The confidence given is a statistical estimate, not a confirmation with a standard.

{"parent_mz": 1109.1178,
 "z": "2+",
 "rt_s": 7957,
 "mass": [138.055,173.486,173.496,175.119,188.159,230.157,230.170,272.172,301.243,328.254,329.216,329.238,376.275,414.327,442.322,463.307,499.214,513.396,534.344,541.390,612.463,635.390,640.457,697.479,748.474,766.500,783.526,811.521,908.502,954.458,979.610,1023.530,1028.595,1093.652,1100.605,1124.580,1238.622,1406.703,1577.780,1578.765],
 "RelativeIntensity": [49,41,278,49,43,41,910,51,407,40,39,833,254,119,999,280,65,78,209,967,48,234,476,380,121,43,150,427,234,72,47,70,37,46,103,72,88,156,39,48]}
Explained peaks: {"y1 +K[+229.1629]": 376.275, "y2 +S": 463.307, "y3 +A": 534.344, "y4 +T": 635.390, "y5 +L": 748.474, "y6 +C[+57.0215]": 908.502, "y7 +N[+0.9840]": 1023.530, "y8 +T": 1124.580, "y9 +N": 1238.622, "y11 +PA": 1406.703, "y13 +GN": 1577.780, "b1 +[+229.1629]-V": 329.238, "b2 +I": 442.322, "b3 +V": 541.390, "b4 +V": 640.457, "b5 +G": 697.479, "b6 +N": 811.521, "b8 +PA": 979.610, "b9 +N": 1093.652, "a1": 301.243, "a2": 414.327, "a3": 513.396, "a4": 612.463, "a6": 783.526, "p-17(2+)": 1100.605, "internal PANTN[+0.9840]": 499.214, "tag ion": 230.170}
Assignment: [+229.1629]-VIVVGNPANTN[+0.9840]C[+57.0215]LTASK[+229.1629] [0.99]
Mods: a TMT 6/10/11-plex tag on the N-terminus, deamidation on N11, carbamidomethylation on C12 and a TMT 6/10/11-plex tag on K17
Theoretical neutral mass: 2216.2240 Da
Mass error: -1.4 ppm
Precursor neutral mass: 2216.221 Da
Order taken from the database: P7-A8

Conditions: Species sampled: Sus scrofa domesticus. The sample: strain: Large White; material: myocardial tissue. The digesting enzyme was trypsin. For these measurements the instrument was Orbitrap Fusion and fragmentation was done by HCD.